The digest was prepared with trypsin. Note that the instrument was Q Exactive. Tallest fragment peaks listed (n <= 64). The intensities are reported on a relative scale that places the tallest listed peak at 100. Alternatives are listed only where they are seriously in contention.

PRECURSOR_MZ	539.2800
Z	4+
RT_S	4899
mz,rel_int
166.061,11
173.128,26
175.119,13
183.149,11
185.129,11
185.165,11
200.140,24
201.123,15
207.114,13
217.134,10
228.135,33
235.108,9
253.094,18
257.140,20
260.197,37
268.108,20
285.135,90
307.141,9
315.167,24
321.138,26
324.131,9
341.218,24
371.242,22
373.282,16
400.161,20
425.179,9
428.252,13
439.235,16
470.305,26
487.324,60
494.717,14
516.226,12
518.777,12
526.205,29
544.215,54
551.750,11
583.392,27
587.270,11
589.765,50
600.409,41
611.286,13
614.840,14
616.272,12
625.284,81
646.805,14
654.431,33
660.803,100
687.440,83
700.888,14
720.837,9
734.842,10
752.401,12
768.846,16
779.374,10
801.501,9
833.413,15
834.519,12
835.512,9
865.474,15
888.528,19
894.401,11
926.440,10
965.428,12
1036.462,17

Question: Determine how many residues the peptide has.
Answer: The peptide has 20 residues.

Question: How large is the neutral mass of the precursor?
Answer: The expression (m/z − 1.00728) × 4 evaluates to 2153.091 Da.

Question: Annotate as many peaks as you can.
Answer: 173.128 [internal SL-CO], 200.140 [internal LN-CO], 201.123 [internal SL], 207.114 [internal FS-CO], 228.135 [internal LN], 235.108 [internal FS], 253.094 [internal HD], 257.140 [a2], 260.197 [y2], 285.135 [b2], 315.167 [internal SLN], 321.138 [b6^2], 324.131 [internal AHD], 341.218 [internal LNI], 373.282 [y3], 400.161 [b3], 425.179 [internal TAHD], 428.252 [internal SLNI], 487.324 [y4], 526.205 [b5-H2O], 544.215 [b5], 589.765 [b11^2], 600.409 [y5], 614.840 [y11^2], 625.284 [b12^2], 660.803 [b13^2], 687.440 [y6], 768.846 [b15-H2O^2], 888.528 [y8-NH3], 926.440 [b9]

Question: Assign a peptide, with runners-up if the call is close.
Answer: FHDGSPLTAHDAAFSLNILK (secure, 99%)